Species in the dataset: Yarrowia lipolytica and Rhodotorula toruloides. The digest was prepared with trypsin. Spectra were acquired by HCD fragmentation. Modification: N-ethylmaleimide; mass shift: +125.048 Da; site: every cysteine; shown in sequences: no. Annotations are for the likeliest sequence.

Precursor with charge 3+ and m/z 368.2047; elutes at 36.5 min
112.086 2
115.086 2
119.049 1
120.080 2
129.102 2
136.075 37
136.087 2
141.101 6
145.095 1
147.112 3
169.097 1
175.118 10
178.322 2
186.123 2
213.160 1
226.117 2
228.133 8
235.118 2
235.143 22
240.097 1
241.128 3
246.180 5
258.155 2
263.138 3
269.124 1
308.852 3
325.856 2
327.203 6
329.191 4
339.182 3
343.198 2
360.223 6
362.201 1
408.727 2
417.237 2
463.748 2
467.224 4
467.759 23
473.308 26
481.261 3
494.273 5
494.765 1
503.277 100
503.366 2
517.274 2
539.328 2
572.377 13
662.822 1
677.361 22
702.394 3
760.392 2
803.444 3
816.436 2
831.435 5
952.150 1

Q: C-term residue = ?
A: The residue is arginine (R).

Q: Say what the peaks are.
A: 175.118: y1+ +R; 467.224: y3+ +YE; 677.361: y5+ +PI; 339.182: y5++; 417.237: y6++ +R; 467.759: y7++ +T; 503.277: y8++ +A; 169.097: b2+ +PA; 816.436: y6-NH3+; 494.273: y8-H2O++; 494.765: y8-NH3++; 141.101: a2+; 362.201: prec-H2O+++; 258.155: internal TR; 329.191: internal ATR; 112.086: R-NH3 immonium; 136.075: Y immonium

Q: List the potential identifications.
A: PATRPIYER [99%]

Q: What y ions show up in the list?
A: y1, y3, y5, y6, y7 and y8.

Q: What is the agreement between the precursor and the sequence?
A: Using the theoretical m/z of 368.2050, one obtains an error of -0.7 ppm.